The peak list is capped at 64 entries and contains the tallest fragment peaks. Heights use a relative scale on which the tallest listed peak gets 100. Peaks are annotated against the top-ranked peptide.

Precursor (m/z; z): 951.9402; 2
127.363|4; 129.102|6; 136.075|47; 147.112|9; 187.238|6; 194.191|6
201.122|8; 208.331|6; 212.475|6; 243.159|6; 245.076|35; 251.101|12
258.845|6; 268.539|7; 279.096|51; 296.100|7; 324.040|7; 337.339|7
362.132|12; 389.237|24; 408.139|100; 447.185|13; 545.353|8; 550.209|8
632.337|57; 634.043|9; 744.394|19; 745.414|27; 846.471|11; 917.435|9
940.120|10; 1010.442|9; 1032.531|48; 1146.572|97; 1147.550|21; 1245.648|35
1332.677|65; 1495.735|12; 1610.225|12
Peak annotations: 129.102 -> y1-H2O | 136.075 -> imm(Y) | 147.112 -> y1 | 245.076 -> DE internal | 251.101 -> a2 | 279.096 -> b2 | 389.237 -> y3 | 408.139 -> b3 | 632.337 -> y5 | 745.414 -> y6 | 846.471 -> y7 | 1032.531 -> y9 | 1146.572 -> y10 | 1245.648 -> y11 | 1332.677 -> y12 | 1495.735 -> y13
Matches: {"YDEYSVNGETLGWLEK": "very strong"}
Formula: C86H123N19O30
Theoretical neutral mass: 1901.8683 Da
Bond coverage: 11 of 15
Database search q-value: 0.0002
Measured neutral mass: 1901.866 Da

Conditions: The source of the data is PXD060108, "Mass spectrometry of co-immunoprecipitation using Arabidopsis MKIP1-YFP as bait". Species: Arabidopsis thaliana. Conditions of this sample: strain: Col-0; extract: anti-YFP co-immunoprecipitate. Peptides were generated by digestion with trypsin. Tandem mass spectra were obtained on Q Exactive. The software merged each recognised isotope cluster into one peak at charge 1.